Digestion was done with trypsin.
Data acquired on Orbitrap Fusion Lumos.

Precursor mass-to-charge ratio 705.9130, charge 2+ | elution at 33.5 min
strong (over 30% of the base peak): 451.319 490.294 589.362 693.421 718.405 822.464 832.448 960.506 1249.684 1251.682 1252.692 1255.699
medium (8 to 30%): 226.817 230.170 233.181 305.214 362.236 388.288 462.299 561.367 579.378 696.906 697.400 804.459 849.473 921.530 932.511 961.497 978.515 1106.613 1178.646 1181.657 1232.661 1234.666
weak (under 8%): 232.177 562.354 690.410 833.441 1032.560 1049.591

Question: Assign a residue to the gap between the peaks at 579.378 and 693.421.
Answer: Observed 114.043, residue mass 114.043, matched to asparagine (N).

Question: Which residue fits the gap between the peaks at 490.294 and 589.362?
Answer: The residue matching the gap of 99.068 is valine (V), residue mass 99.068.

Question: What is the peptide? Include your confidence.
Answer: [TMTpro]-GQVENQK[TMTpro] (0.99)

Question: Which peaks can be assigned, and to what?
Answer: cleaved tag (305.214); b1 (362.236); y1 (451.319); a2 (462.299); b2 (490.294); a3 (561.367); y2-17 (562.354); y2 (579.378); b3 (589.362); a4 (690.410); y3 (693.421); precursor-18^2 (696.906); precursor-17^2 (697.400); b4 (718.405); y4-18 (804.459); y4 (822.464); b5 (832.448); y5 (921.530); a6 (932.511); b6 (960.506); y6-17 (1032.560); y6 (1049.591)

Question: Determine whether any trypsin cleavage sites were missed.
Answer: No missed sites.